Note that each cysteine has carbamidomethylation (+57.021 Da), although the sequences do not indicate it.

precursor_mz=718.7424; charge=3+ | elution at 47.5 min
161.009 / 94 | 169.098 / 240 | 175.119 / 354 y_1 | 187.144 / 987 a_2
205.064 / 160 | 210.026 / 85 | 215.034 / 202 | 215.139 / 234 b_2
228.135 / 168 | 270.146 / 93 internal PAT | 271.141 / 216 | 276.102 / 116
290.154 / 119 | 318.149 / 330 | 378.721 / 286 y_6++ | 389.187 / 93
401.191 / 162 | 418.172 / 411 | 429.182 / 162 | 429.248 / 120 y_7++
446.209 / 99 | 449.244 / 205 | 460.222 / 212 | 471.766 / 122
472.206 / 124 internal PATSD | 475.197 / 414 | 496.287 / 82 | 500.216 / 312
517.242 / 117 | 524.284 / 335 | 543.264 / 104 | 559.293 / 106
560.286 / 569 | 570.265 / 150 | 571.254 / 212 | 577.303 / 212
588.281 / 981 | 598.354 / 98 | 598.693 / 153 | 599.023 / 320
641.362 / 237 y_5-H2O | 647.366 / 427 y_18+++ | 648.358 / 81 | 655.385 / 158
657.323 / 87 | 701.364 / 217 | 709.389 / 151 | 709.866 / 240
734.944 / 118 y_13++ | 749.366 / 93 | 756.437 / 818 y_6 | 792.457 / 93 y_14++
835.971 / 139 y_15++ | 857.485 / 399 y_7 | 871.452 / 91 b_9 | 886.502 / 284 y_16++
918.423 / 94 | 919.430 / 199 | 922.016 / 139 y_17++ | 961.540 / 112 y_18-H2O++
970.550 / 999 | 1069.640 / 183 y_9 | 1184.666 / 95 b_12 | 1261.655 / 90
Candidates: {"TIPATSDGKTIVLTPEQVKR": "very strong, 99%"}
Chemical formula: C94H164N26O31 | Theoretical neutral mass: 2153.2056 Da | Intensity explained: 35% | Backbone bonds with an ion: 12 of 19 | Protein: Photosystem II extrinsic protein V (psbV, D1J771) | Location: 33-52 | Observed mass: 2153.205 Da

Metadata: Organism(s): Ectocarpus siliculosus. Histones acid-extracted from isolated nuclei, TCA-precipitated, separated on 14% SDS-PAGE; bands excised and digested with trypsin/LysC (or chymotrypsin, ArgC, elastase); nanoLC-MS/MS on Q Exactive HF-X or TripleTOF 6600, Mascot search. Sample conditions: strain: Ec32; material: histones from isolated nuclei; extract: acid-extracted histones, SDS-PAGE gel band, protease digest. Protease used: trypsin. Spectra from Q Exactive HF-X, fragmentation method HCD.